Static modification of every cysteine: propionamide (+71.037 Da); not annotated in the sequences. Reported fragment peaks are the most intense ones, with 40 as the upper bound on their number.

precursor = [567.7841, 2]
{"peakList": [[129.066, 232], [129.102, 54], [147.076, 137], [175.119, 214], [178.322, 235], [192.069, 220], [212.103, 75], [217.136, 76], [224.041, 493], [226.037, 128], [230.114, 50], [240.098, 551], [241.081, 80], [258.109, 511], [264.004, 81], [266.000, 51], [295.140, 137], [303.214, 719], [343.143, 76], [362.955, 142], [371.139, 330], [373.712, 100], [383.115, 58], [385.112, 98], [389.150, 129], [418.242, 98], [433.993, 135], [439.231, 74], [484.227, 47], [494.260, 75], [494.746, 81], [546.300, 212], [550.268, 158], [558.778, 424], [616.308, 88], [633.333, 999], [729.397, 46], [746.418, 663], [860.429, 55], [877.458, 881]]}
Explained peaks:
m/z 175.119: y1 +R
m/z 303.214: y2 +K
m/z 418.242: y3 +D
m/z 546.300: y4 +Q
m/z 633.333: y5 +S
m/z 746.418: y6 +L
m/z 373.712: y6²⁺
m/z 877.458: y7 +M
m/z 439.231: y7²⁺
m/z 258.109: b2 +EQ
m/z 389.150: b3 +M
m/z 616.308: y5-NH3
m/z 860.429: y7-NH3
m/z 494.260: y8-H2O²⁺
m/z 494.746: y8-NH3²⁺
m/z 240.098: b2-H2O
m/z 241.081: b2-NH3
m/z 371.139: b3-H2O
m/z 484.227: b4-H2O
m/z 230.114: a2
m/z 558.778: precursor-H2O²⁺
Suggested sequence: EQMLSQDKR, almost certain
Modified residues: none
Monoisotopic mass: 1133.5499 Da
Precursor error: +3.3 ppm
Share of listed intensity explained: 71%
Bonds covered: 7 of 8
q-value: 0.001
Neutral mass: 1133.554 Da
Peptide ends: one end was not made by the enzyme
Residues whose order the peaks leave open: E1-Q2

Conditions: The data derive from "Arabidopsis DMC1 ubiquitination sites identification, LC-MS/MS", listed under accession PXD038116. The sample: organism: Arabidopsis thaliana; material: recombinant DMC1 protein purified from Escherichia coli; treatment: in vitro ubiquitination assay. The enzyme used for digestion was trypsin. Acquisition was done on Orbitrap Fusion Lumos.